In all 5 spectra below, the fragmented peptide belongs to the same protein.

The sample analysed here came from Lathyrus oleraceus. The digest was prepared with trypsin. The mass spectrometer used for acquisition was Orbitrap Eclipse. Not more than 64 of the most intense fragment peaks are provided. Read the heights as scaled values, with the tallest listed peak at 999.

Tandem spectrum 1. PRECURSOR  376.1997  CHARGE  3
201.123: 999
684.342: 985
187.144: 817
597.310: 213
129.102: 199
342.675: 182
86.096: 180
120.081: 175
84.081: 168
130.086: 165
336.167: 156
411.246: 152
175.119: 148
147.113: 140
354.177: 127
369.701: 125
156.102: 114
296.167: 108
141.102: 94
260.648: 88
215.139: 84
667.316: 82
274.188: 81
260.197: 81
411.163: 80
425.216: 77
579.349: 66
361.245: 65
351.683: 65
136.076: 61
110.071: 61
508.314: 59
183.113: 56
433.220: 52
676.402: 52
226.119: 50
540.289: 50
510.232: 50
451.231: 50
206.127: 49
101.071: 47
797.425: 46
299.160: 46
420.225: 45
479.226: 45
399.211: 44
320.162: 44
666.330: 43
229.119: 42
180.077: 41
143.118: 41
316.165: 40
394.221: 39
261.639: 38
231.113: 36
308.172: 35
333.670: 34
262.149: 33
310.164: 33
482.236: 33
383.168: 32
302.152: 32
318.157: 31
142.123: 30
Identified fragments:
mz,ion
175.119,y1 +R
274.188,y2 +V
411.246,y3 +H
206.127,y3++
540.289,y4 +E
597.310,y5 +G
299.160,y5++
684.342,y6 +S
342.675,y6++
797.425,y7 +L
229.119,b2 +DI
394.221,y3-NH3
261.639,y4-H2O++
666.330,y6-H2O
667.316,y6-NH3
333.670,y6-H2O++
201.123,a2
187.144,internal-IT-CO
215.139,internal-IT
411.163,internal-SGEH
86.096,immonium L/I
110.071,immonium H
Putative peptide: DITLSGEHVR
Confidence in the match: 99%

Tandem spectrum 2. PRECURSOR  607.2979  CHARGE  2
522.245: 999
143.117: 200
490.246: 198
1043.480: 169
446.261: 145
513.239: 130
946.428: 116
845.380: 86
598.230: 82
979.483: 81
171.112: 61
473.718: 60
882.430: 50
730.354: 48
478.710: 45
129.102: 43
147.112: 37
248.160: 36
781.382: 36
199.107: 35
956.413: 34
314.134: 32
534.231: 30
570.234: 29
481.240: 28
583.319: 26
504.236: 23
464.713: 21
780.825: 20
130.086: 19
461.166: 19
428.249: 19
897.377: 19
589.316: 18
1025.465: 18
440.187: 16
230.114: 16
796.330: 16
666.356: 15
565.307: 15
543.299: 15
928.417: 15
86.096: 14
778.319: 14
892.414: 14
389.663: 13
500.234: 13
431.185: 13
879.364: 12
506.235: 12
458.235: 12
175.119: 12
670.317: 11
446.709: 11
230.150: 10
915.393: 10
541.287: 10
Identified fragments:
mz,ion
147.112,y1 +K
248.160,y2 +T
446.261,y4 +PT
583.319,y5 +H
730.354,y6 +M[Oxidation]
845.380,y7 +D
946.428,y8 +T
473.718,y8++
1043.480,y9 +P
522.245,y9++
171.112,b2 +GI
129.102,y1-H2O
130.086,y1-NH3
230.150,y2-H2O
428.249,y4-H2O
565.307,y5-H2O
666.356,y6-CH4SO
781.382,y7-CH4SO
882.430,y8-CH4SO
928.417,y8-H2O
464.713,y8-H2O++
979.483,y9-CH4SO
1025.465,y9-H2O
490.246,y9-CH4SO++
513.239,y9-H2O++
143.117,a2
199.107,internal-PT
314.134,internal-PTD
461.166,internal-PTDM[Oxidation]
598.230,internal-PTDM[Oxidation]H
86.096,immonium L/I
Putative peptide: GIPTDM[Oxidation]HPTTK
Confidence in the match: 99%

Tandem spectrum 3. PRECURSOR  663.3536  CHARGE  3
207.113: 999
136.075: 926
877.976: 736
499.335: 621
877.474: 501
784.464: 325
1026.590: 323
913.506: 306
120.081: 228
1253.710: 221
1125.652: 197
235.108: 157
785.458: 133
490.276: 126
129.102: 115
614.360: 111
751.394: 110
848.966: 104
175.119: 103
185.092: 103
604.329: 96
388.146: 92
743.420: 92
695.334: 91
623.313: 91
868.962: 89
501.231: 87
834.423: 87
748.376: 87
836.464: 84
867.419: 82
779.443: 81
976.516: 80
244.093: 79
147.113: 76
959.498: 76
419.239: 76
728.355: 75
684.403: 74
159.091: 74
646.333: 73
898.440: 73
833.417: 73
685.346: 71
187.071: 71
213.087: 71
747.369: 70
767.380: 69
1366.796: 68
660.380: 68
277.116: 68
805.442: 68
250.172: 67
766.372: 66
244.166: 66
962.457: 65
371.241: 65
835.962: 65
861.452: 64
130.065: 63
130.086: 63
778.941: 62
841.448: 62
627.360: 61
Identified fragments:
mz,ion
147.113,y1 +K
499.335,y4 +PVR
250.172,y4++
614.360,y5 +D
784.464,y7 +GL
913.506,y8 +E
1026.590,y9 +L
1125.652,y10 +V
1253.710,y11 +Q
627.360,y11++
1366.796,y12 +I
805.442,y14++ +DQ
848.966,y15++ +S
877.474,y16++ +G
235.108,b2 +AY
962.457,b9
129.102,y1-H2O
130.086,y1-NH3
868.962,y16-NH3++
207.113,a2
185.092,internal-DP-CO
187.071,internal-EG
213.087,internal-DP
244.093,internal-DQ
388.146,internal-GSDQ
136.075,immonium Y
877.976,y16++ isotope
Putative peptide: AYGSDQIQVLEGLDPVRK
Confidence in the match: 99%

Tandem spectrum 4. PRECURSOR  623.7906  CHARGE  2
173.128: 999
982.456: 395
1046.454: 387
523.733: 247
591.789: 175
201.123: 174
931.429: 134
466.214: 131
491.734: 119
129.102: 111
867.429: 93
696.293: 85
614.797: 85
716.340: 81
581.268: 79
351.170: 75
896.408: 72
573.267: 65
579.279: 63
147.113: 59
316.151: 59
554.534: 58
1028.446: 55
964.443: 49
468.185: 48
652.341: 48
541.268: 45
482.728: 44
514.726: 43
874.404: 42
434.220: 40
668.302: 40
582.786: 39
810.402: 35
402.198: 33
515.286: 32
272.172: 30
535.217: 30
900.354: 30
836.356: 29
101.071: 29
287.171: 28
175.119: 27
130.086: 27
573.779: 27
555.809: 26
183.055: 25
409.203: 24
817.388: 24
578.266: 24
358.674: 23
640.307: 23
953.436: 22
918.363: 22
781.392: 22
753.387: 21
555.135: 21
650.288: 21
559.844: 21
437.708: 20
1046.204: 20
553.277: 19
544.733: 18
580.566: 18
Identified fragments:
mz,ion
147.113,y1 +K
351.170,y3 +GM[Oxidation]
579.279,y5 +ID
716.340,y6 +H
358.674,y6++
817.388,y7 +T
409.203,y7++
874.404,y8 +G
437.708,y8++
931.429,y9 +G
466.214,y9++
1046.454,y10 +D
523.733,y10++
573.267,y11++ +V
201.123,b2 +TV
316.151,b3 +D
668.302,b7
781.392,b8 +I
896.408,b9 +D
953.436,b10 +G
129.102,y1-H2O
130.086,y1-NH3
287.171,y3-CH4SO
402.198,y4-CH4SO
515.286,y5-CH4SO
652.341,y6-CH4SO
867.429,y9-CH4SO
434.220,y9-CH4SO++
982.456,y10-CH4SO
1028.446,y10-H2O
491.734,y10-CH4SO++
514.726,y10-H2O++
541.268,y11-CH4SO++
650.288,b7-H2O
173.128,a2
640.307,a7
753.387,a8
591.789,precursor-CH4SO++
Putative peptide: TVDGGTHIDGM[Oxidation]K
Confidence in the match: 99%

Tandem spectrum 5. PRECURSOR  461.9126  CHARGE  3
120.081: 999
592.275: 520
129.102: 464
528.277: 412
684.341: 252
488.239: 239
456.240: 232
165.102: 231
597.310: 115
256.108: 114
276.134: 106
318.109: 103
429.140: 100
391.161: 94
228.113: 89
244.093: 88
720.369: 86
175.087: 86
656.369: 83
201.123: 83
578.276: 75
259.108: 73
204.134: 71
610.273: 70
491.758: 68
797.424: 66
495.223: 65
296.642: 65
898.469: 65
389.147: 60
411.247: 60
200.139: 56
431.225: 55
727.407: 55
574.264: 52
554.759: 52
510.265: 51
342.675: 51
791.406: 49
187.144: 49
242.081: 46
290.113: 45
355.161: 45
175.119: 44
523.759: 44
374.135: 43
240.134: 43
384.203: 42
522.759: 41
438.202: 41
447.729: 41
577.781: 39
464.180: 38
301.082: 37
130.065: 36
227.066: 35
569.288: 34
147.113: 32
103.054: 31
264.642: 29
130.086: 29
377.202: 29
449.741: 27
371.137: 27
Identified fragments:
mz,ion
175.119,y1 +R
411.247,y3 +HV
597.310,y5 +GE
684.341,y6 +S
342.675,y6++
797.424,y7 +L
898.469,y8 +T
449.741,y8++
240.134,b2-H2O
355.161,b3-H2O
569.288,b5-H2O
456.240,precursor-NH3+++
Putative peptide: EKDITLSGEHVR
Confidence in the match: 99%

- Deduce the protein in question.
  DNA gyrase subunit B (KIW84_032669, A0A9D4XYK5, Pisum sativum).

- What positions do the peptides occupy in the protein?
  AYGSDQIQVLEGLDPVRK (91-108), GIPTDMHPTTK (163-173), TVDGGTHIDGMK (371-382), EKDITLSGEHVR (401-412), DITLSGEHVR (403-412).

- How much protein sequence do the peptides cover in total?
  Of 733 residues, they cover 53 (7%).